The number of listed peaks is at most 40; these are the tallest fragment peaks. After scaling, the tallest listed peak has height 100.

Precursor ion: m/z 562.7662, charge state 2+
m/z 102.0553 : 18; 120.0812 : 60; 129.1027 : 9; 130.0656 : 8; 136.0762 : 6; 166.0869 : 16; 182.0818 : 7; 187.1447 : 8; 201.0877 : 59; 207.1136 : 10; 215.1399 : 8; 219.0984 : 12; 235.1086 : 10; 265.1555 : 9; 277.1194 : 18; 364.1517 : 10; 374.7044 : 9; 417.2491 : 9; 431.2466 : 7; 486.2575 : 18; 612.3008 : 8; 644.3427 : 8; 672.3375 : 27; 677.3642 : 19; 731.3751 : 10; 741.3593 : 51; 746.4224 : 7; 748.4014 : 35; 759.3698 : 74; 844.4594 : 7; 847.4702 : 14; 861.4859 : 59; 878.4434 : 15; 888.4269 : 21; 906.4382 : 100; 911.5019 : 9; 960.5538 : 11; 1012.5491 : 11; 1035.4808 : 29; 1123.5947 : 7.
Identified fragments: b7+ (906.44) | b6+ (759.37) | immonium F (120.08) | y2-H2O+ (201.09) | b6-H2O+ (741.36) | b8+ (1035.48) | b5+ (672.34) | b7-H2O+ (888.43) | internal FE (277.12) | b4+ (486.26) | immonium E (102.06) | a7+ (878.44) | y2+ (219.10) | internal SFE (364.15) | internal SF-CO (207.11) | a6+ (731.38) | internal SF (235.11) | a5+ (644.34)
Possible identities:
1) KEEVWSFEA (confident, 99%)
Theoretical neutral mass: 1123.5186 Da
Matched intensity: 66%
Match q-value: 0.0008
Protein: Angio-associated migratory cell protein (AAMP, Q13685)
Residues: 166-174
Species: Homo sapiens
Neutral mass: 1123.518 Da
Order taken from the database: K1-V4

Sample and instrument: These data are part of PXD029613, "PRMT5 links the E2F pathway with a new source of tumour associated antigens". Sample organism: Homo sapiens. Conditions of this sample: strain: HCT116; material: colon cancer cells. Prep note: protease digestion skipped. Instrument of acquisition: Orbitrap Fusion Lumos.